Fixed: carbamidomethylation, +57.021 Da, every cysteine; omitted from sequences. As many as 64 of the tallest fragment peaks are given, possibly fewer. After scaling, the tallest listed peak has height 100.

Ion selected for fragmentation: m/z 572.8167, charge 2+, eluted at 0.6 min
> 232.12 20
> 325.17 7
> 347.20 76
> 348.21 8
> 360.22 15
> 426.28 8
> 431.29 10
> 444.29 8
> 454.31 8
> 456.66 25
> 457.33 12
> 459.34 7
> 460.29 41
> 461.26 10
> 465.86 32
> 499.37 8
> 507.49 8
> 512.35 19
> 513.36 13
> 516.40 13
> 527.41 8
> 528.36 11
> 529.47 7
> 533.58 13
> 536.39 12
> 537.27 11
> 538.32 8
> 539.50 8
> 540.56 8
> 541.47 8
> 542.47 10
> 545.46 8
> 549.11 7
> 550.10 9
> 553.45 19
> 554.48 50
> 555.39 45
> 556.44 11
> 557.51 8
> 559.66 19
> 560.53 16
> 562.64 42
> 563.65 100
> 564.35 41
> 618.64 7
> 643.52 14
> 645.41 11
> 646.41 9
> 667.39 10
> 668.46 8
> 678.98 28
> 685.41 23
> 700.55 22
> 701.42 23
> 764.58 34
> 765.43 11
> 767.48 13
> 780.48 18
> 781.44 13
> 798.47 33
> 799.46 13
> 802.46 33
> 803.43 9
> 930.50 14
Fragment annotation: 232.12 is y2; 325.17 is b3-H2O; 347.20 is y3; 426.28 is b4-H2O; 444.29 is b4; 460.29 is y4; 461.26 is y4 isotope; 465.86 is y8++; 516.40 is y9++; 563.65 is parent-H2O++; 667.39 is b6-H2O; 685.41 is b6; 701.42 is y6; 780.48 is b7-H2O; 798.47 is b7; 799.46 is b7 isotope; 802.46 is y7; 803.43 is y7 isotope; 930.50 is y8
Top hit: LTQTQLIN[Deamidated]GR
Conf.: very high, 98%
Next best: none
Mods: deamidation on N8; Chemical formula: C48H85N15O17; Monoisotopic mass: 1143.6248 Da; Share of listed intensity explained: 42%; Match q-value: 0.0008; Precursor neutral mass: 1143.619 Da

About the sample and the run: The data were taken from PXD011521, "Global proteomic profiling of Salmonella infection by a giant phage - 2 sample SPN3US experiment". Proteins were proteolysed with trypsin. Instrument used: LTQ Orbitrap Velos. Fragment m/z values are accurate only to about 0.5.